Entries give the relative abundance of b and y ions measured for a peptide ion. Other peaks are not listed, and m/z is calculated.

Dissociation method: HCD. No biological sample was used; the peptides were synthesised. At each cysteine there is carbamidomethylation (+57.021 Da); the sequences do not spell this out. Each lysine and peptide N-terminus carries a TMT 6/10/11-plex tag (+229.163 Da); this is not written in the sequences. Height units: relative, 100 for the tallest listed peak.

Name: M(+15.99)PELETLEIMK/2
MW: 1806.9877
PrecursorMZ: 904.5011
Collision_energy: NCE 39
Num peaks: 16
376.276 100 y1+
377.206 73 b1+
507.316 79 y2+
603.301 6 b3+
620.400 54 y3+
716.385 8 b4+
749.443 37 y4+
845.428 4 b5+
862.527 23 y5+
946.475 2 b6+
963.575 27 y6+
1092.617 14 y7+
1188.602 3 b8+
1205.701 11 y8+
1334.744 2 y9+
1431.797 26 y10+

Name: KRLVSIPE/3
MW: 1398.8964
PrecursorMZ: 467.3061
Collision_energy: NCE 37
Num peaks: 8
148.060 3 y1+
245.113 99 y2+
372.268 6 b2++
428.810 4 b3++
478.344 9 b4++
521.860 100 b5++
578.403 22 b6++
1042.714 2 b5+

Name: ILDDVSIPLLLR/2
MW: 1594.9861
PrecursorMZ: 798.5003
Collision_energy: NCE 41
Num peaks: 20
175.119 100 y1+
288.203 11 y2+
343.254 78 b1+
401.287 10 y3+
456.338 21 b2+
514.371 2 y4+
571.365 52 b3+
611.424 44 y5+
686.392 88 b4+
724.508 13 y6+
785.461 37 b5+
811.540 15 y7+
872.493 84 b6+
910.608 97 y8+
985.577 38 b7+
1025.635 59 y9+
1082.630 3 b8+
1140.662 23 y10+
1195.714 7 b9+
1253.746 42 y11+

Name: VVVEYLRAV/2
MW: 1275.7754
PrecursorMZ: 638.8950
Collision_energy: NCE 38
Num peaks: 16
118.086 6 y1+
189.123 13 y2+
329.239 77 b1+
345.224 9 y3+
428.307 47 b2+
458.309 7 y4+
527.375 29 b3+
544.837 62 b7++
580.355 8 b8++
621.372 43 y5+
656.418 100 b4+
750.414 19 y6+
819.481 63 b5+
849.483 36 y7+
932.565 19 b6+
948.551 61 y8+

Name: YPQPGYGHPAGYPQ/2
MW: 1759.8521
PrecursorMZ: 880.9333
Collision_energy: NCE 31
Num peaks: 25
147.076 6 y1+
244.129 100 y2+
393.234 62 b1+
407.193 9 y3+
464.214 1 y4+
490.286 3 b2+
565.285 77 b8++
613.811 13 b9++
618.345 35 b3+
632.304 32 y6+
649.330 37 b10++
677.841 71 b11++
759.372 59 b12++
769.363 2 y7+
772.419 6 b5+
807.899 2 b13++
826.384 2 y8+
935.482 11 b6+
992.504 23 b7+
1129.563 39 b8+
1143.522 9 y11+
1297.653 1 b10+
1354.674 3 b11+
1368.633 9 y13+
1517.737 5 b12+

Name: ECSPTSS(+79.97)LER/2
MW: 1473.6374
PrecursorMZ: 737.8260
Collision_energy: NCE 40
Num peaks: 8
175.119 100 y1+
304.162 9 y2+
359.213 43 b1+
417.246 14 y3+
519.243 28 b2+
606.275 60 b3+
804.376 36 b5+
891.408 7 b6+

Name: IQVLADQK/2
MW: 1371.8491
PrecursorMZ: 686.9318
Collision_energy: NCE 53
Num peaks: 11
343.254 100 b1+
376.276 18 y1+
471.313 97 b2+
504.334 16 y2+
570.381 15 b3+
619.361 3 y3+
683.465 5 b4+
690.398 2 y4+
754.502 1 b5+
803.482 1 y5+
869.529 1 b6+

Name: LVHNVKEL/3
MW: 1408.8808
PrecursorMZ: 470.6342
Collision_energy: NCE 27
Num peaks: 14
132.102 1 y1+
290.194 40 b3++
343.254 4 b1+
347.216 100 b4++
396.750 34 b5++
416.260 5 y5++
442.323 29 b2+
484.790 4 y6++
575.379 7 b6++
579.382 26 b3+
618.402 59 y3+
693.424 3 b4+
717.471 18 y4+
831.514 13 y5+

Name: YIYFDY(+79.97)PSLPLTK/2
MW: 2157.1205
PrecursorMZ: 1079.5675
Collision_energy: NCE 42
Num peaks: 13
376.276 30 y1+
393.234 100 b1+
477.323 31 y2+
506.318 56 b2+
590.407 5 y3+
669.381 27 b3+
687.460 63 y4+
800.544 5 y5+
816.449 8 b4+
887.576 2 y6+
931.476 40 b5+
984.629 9 y7+
1174.506 7 b6+

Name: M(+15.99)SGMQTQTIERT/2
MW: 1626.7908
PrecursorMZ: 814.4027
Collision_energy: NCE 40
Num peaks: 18
120.066 6 y1+
276.167 100 y2+
377.206 22 b1+
405.209 19 y3+
464.238 15 b2+
518.293 40 y4+
521.259 16 b3+
619.341 23 y5+
652.300 23 b4+
747.400 44 y6+
780.358 21 b5+
848.447 21 y7+
881.406 6 b6+
976.506 16 y8+
1009.464 4 b7+
1107.546 8 y9+
1164.568 83 y10+
1251.600 66 y11+

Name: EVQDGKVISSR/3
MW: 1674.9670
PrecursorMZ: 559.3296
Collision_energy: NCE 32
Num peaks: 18
175.119 20 y1+
262.151 2 y2+
349.183 5 y3+
359.213 14 b1+
458.281 9 b2+
462.267 4 y4+
488.311 100 y7++
545.825 5 y8++
558.327 29 b6++
561.336 5 y5+
586.340 5 b3+
607.861 21 b7++
609.854 7 y9++
659.388 12 y10++
664.403 18 b8++
701.367 70 b4+
707.919 8 b9++
751.435 21 b10++

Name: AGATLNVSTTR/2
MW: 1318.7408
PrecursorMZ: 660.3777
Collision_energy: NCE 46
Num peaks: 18
175.119 73 y1+
276.167 17 y2+
301.207 28 b1+
358.229 29 b2+
377.214 7 y3+
429.266 50 b3+
464.246 12 y4+
530.314 100 b4+
563.315 9 y5+
643.398 47 b5+
677.358 7 y6+
757.441 70 b6+
790.442 6 y7+
856.509 5 b7+
891.489 2 y8+
943.541 2 b8+
962.527 2 y9+
1019.548 7 y10+

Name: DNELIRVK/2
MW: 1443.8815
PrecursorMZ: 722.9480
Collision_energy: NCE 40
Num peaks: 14
345.197 30 b1+
376.276 100 y1+
429.310 6 y5++
459.240 16 b2+
475.344 19 y2+
485.780 6 b6++
550.853 36 y7++
588.283 41 b3+
631.445 6 y3+
701.367 37 b4+
814.451 22 b5+
857.613 10 y5+
970.552 7 b6+
1100.699 26 y7+